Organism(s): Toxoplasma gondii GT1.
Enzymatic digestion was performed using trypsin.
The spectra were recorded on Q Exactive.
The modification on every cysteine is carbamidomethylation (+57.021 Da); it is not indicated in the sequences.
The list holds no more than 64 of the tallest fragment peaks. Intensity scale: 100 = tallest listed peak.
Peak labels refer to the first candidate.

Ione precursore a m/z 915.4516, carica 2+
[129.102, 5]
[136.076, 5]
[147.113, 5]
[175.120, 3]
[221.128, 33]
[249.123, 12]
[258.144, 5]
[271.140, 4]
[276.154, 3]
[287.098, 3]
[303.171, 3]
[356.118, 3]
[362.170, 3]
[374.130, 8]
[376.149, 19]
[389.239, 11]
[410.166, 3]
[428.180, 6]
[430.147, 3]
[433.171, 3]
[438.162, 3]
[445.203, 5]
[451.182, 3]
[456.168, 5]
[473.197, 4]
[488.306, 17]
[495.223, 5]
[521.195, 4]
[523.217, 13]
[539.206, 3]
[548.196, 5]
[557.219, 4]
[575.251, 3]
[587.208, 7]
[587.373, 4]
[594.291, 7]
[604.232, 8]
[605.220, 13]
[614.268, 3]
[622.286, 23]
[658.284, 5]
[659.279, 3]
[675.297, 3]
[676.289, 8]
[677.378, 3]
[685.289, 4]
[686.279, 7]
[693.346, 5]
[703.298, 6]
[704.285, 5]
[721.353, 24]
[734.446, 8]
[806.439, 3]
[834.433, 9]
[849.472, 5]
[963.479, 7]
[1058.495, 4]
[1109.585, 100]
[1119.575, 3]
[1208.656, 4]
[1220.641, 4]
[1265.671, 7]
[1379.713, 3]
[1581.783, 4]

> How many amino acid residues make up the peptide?
Residue count: 16.

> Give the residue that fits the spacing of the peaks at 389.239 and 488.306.
The residue mass of valine (V) is 99.068, which matches the gap of 99.067.

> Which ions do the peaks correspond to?
- 147.113: y1+
- 276.154: y2+
- 389.239: y3+
- 488.306: y4+
- 587.373: y5+
- 734.446: y6+
- 849.472: y7+
- 1109.585: y9+
- 1208.656: y10+
- 1265.671: y11+
- 1379.713: y12+
- 1581.783: y14+
- 249.123: b2+
- 451.182: b4+
- 129.102: y1-H2O+
- 258.144: y2-H2O+
- 433.171: b4-H2O+
- 548.196: b5-NH3+
- 604.232: b6-H2O+
- 605.220: b6-NH3+
- 703.298: b7-H2O+
- 704.285: b7-NH3+
- 221.128: a2+
- 271.140: NGV internal
- 287.098: DNG internal
- 362.170: DFV internal
- 374.130: SDNG internal
- 376.149: PYD internal
- 523.217: PYDF internal
- 622.286: PYDFV internal
- 721.353: PYDFVV internal
- 136.076: imm Y

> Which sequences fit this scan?
TFSDNGVPYDFVVLEK [99%]

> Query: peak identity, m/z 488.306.
The peak at m/z 488.306 comes from y4+, that is, the last 4 residues (VLEK), charge 1+.